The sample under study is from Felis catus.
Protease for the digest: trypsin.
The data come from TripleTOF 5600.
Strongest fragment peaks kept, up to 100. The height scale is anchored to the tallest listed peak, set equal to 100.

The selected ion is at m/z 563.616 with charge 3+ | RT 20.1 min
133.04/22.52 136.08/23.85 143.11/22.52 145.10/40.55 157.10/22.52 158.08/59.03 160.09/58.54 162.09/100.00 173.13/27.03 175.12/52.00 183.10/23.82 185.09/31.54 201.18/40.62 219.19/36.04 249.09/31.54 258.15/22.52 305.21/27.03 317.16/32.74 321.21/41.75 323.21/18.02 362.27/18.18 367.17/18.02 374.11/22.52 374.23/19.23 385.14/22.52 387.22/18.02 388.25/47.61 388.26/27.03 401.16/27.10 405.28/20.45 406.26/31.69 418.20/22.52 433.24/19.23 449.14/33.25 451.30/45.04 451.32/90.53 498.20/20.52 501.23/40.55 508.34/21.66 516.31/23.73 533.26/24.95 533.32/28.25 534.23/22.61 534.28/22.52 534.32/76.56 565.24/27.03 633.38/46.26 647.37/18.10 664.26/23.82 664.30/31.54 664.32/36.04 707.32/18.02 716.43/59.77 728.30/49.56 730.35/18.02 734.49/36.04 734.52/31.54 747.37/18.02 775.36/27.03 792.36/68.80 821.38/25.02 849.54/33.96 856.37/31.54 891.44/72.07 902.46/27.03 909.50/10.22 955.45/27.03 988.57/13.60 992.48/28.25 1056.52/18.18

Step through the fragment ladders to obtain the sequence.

Precursor neutral mass is 1687.826 Da (m/z 563.616, charge state 3+).

y series (read from the C-terminus; start 19.018, water plus a proton):
y1 175.12: +156.10 = R
y3 418.20: +243.08 = possibly D + Q, or E + N (order not shown)
y4 565.24: +147.04 = M(+15.99)
y5 728.30: +163.06 = Y
y6 856.37: +128.07 = Q
MH+ exceeds the last y ion by 832.46, corresponding to a stretch of undetermined residues

In the b series, reading runs from the N-terminus and begins at a proton (1.007):
b1 406.26: +405.25 = T with the terminal +304.21
b2 534.32: +128.06 = Q
b3 633.38: +99.06 = V

From b 633.38, y 856.37 and the neutral mass: 200.09 = possibly A + E (order not shown)

These singly charged ions give only part of the sequence: (+304.21)-TQV{200.09}QYM(+15.99){243.08}R.

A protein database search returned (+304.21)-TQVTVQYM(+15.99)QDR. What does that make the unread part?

TV weighs 200.116, for the gap of 200.09.
QD weighs 243.086, for the gap of 243.08.
Its calculated mass is 1687.851 Da, and the precursor gives 1687.826.

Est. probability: 99%
Fragment annotation:
- y1, 175.12
- b1, 406.26
- y3, 418.20
- b2-H2O, 516.31
- b2, 534.32
- y4, 565.24
- b3, 633.38
- y5-CH4SO, 664.30
- b4-H2O, 716.43
- y5, 728.30
- y6-CH4SO, 792.36
- y6, 856.37
- y8-CH4SO, 992.48